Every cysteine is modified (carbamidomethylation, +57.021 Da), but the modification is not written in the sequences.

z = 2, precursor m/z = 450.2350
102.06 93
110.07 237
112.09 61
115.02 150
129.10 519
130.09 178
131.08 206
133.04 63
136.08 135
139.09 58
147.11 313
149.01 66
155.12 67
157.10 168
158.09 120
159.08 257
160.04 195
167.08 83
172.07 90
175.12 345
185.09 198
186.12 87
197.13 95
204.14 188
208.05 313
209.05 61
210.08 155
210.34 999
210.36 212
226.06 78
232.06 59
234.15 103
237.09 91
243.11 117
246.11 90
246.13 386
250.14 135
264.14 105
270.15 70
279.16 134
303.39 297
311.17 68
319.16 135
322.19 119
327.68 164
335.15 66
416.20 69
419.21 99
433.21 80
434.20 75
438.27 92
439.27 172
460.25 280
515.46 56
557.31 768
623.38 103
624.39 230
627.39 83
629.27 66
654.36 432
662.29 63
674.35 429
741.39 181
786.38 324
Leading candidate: SASPPPSTR
Conf.: almost certain, 98%
Could also be: none close
Modifications: none
Mass error: +5.1 ppm
Bonds covered: 5 of 8
Protein match: Coiled-coil-helix-coiled-coil-helix domain containing 2, isoform A (Chchd2, Q9VX77)
Taxon: Drosophila melanogaster
Observed mass: 898.455 Da
Order taken from the database: S1-A2, P6-T8
Interpreted peaks:
102.06 93 unknown
110.07 237 unknown
112.09 61 immonium R-NH3
115.02 150 unknown
129.10 519 unknown
130.09 178 unknown
131.08 206 a2
133.04 63 unknown
136.08 135 unknown
139.09 58 unknown
147.11 313 unknown
149.01 66 unknown
155.12 67 unknown
157.10 168 unknown
158.09 120 y1-NH3
159.08 257 b2
160.04 195 unknown
167.08 83 unknown
172.07 90 unknown
175.12 345 y1
185.09 198 unknown
186.12 87 unknown
197.13 95 unknown
204.14 188 unknown
208.05 313 unknown
209.05 61 unknown
210.08 155 unknown
210.34 999 unknown
210.36 212 unknown
226.06 78 unknown
232.06 59 unknown
234.15 103 unknown
237.09 91 unknown
243.11 117 unknown
246.11 90 b3
246.13 386 unknown
250.14 135 unknown
264.14 105 unknown
270.15 70 unknown
279.16 134 y5²⁺
303.39 297 unknown
311.17 68 unknown
319.16 135 unknown
322.19 119 unknown
327.68 164 y6²⁺
335.15 66 unknown
416.20 69 unknown
419.21 99 unknown
433.21 80 unknown
434.20 75 unknown
438.27 92 unknown
439.27 172 unknown
460.25 280 y4
515.46 56 unknown
557.31 768 y5
623.38 103 unknown
624.39 230 unknown
627.39 83 unknown
629.27 66 unknown
654.36 432 y6
662.29 63 unknown
674.35 429 unknown
741.39 181 y7
786.38 324 unknown

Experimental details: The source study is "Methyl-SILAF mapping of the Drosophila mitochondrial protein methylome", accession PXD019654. Species: Drosophila melanogaster. Enzymatic digestion was performed using trypsin. Fragmentation: HCD.